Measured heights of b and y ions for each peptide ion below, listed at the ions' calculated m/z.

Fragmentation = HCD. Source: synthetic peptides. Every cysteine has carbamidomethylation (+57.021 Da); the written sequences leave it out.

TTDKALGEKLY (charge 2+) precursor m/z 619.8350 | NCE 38
182.081; 100 [y1] | 203.103; 31 [b2] | 295.165; 56 [y2] | 318.130; 12 [b3] | 361.708; 3 [y6^2+] | 423.260; 17 [y3] | 446.225; 17 [b4] | 461.274; 4 [y8^2+] | 472.756; 19 [b9^2+] | 517.262; 60 [b5]
529.298; 22 [b10^2+] | 552.303; 4 [y4] | 569.311; 4 [y10^2+] | 609.324; 14 [y5] | 630.346; 28 [b6] | 687.367; 12 [b7] | 793.445; 12 [y7] | 816.410; 33 [b8] | 944.505; 31 [b9] | 1036.567; 7 [y9]

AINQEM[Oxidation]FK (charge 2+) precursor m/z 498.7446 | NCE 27
147.113; 4 [y1] | 185.128; 38 [b2] | 294.181; 5 [y2] | 299.171; 5 [b3] | 349.663; 2 [y5^2+] | 406.684; 19 [y6^2+] | 427.230; 1 [b4] | 441.217; 8 [y3] | 463.226; 7 [y7^2+] | 570.259; 17 [y4]
698.318; 16 [y5] | 812.361; 100 [y6]

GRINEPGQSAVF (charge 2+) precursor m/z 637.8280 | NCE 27
166.086; 23 [y1] | 214.130; 2 [b2] | 265.155; 36 [y2] | 334.180; 2 [b6^2+] | 362.690; 2 [b7^2+] | 426.720; 21 [b8^2+] | 441.257; 6 [b4] | 470.236; 42 [b9^2+] | 505.754; 57 [b10^2+] | 555.289; 43 [b11^2+]
570.299; 53 [b5] | 667.352; 2 [b6] | 705.357; 16 [y7] | 724.374; 8 [b7] | 834.399; 2 [y8] | 852.432; 22 [b8] | 939.464; 12 [b9] | 1010.501; 100 [b10] | 1109.570; 19 [b11]

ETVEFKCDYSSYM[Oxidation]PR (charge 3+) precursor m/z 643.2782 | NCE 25
175.119; 2 [y1] | 231.098; 21 [b2] | 272.172; 22 [y2] | 291.639; 8 [y4^2+] | 330.166; 4 [b3] | 335.155; 10 [y5^2+] | 378.671; 10 [y6^2+] | 419.207; 21 [y3] | 459.209; 4 [b4] | 460.203; 3 [y7^2+]
505.218; 2 [b8^2+] | 582.270; 43 [y4] | 586.750; 1 [b9^2+] | 597.731; 2 [y9^2+] | 630.266; 2 [b10^2+] | 661.779; 32 [y10^2+] | 669.302; 79 [y5] | 735.313; 46 [y11^2+] | 756.334; 100 [y6] | 799.834; 43 [y12^2+]
849.369; 44 [y13^2+] | 899.892; 5 [y14^2+] | 919.398; 11 [y7] | 1009.430; 9 [b8] | 1034.425; 6 [y8] | 1172.493; 1 [b9] | 1194.455; 9 [y9]

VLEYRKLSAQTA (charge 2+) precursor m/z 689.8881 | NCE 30
191.103; 57 [y2] | 213.160; 100 [b2] | 319.161; 19 [y3] | 342.202; 24 [b3] | 390.198; 4 [y4] | 477.230; 10 [y5] | 495.293; 6 [b8^2+] | 519.291; 28 [y9^2+] | 583.812; 30 [y10^2+] | 594.840; 54 [b10^2+]
640.354; 55 [y11^2+] | 645.364; 40 [b11^2+] | 661.367; 14 [b5] | 718.409; 7 [y7] | 789.462; 18 [b6] | 874.510; 16 [y8] | 902.546; 46 [b7] | 989.578; 19 [b8] | 1037.574; 22 [y9] | 1060.615; 47 [b9]
1166.616; 48 [y10] | 1188.674; 30 [b10]

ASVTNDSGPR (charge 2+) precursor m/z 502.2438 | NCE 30
159.076; 12 [b2] | 175.119; 15 [y1] | 258.145; 5 [b3] | 329.193; 7 [y3] | 359.193; 8 [b4] | 373.675; 7 [y7^2+] | 416.225; 21 [y4] | 423.209; 9 [y8^2+] | 531.252; 13 [y5] | 645.295; 37 [y6]
675.294; 2 [b7] | 746.343; 100 [y7] | 845.411; 21 [y8] | 932.443; 3 [y9]

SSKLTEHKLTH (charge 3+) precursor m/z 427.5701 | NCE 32
129.066; 15 [y2^2+] | 156.077; 100 [y1] | 175.071; 14 [b2] | 257.124; 30 [y2] | 303.166; 4 [b3] | 318.185; 31 [y5^2+] | 370.208; 23 [y3] | 382.706; 5 [y6^2+] | 416.250; 7 [b4] | 433.230; 38 [y7^2+]
489.772; 51 [y8^2+] | 498.303; 30 [y4] | 553.819; 16 [y9^2+] | 597.336; 8 [y10^2+] | 635.362; 17 [y5] | 646.341; 5 [b6] | 764.405; 7 [y6] | 865.453; 16 [y7] | 978.537; 8 [y8]

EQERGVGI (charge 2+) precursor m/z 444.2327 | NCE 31
132.102; 58 [y1] | 189.123; 100 [y2] | 258.108; 5 [b2] | 501.314; 22 [y5] | 543.252; 2 [b4] | 600.274; 12 [b5] | 630.357; 78 [y6] | 699.342; 20 [b6] | 756.363; 29 [b7] | 758.416; 13 [y7]

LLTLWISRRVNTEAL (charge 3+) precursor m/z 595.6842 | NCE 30
132.102; 12 [y1] | 203.139; 6 [y2] | 227.175; 11 [b2] | 328.223; 3 [b3] | 579.833; 2 [y10^2+] | 672.873; 11 [y11^2+] | 727.436; 2 [b12^2+] | 729.415; 11 [y12^2+] | 779.939; 100 [y13^2+] | 791.957; 26 [b13^2+]
827.475; 23 [b14^2+] | 836.481; 21 [y14^2+]

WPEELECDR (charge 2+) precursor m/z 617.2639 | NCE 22
175.119; 13 [y1] | 284.139; 15 [b2] | 290.146; 4 [y2] | 413.182; 5 [b3] | 450.177; 22 [y3] | 475.698; 5 [y7^2+] | 524.224; 100 [y8^2+] | 542.225; 6 [b4] | 579.219; 39 [y4] | 655.309; 6 [b5]
692.303; 23 [y5] | 784.351; 3 [b6] | 821.346; 28 [y6] | 950.388; 32 [y7] | 1047.441; 47 [y8] | 1059.409; 6 [b8]

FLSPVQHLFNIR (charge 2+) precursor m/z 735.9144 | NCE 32
175.119; 14 [y1] | 261.160; 34 [b2] | 288.203; 6 [y2] | 348.192; 11 [b3] | 400.232; 9 [y6^2+] | 402.246; 12 [y3] | 464.262; 9 [y7^2+] | 513.796; 10 [y8^2+] | 544.313; 2 [b5] | 549.314; 36 [y4]
562.322; 100 [y9^2+] | 605.838; 72 [y10^2+] | 662.398; 42 [y5] | 799.457; 75 [y6] | 809.430; 6 [b7] | 922.515; 4 [b8] | 927.516; 56 [y7] | 1026.584; 18 [y8] | 1123.637; 65 [y9] | 1210.669; 46 [y10]
1323.753; 3 [y11]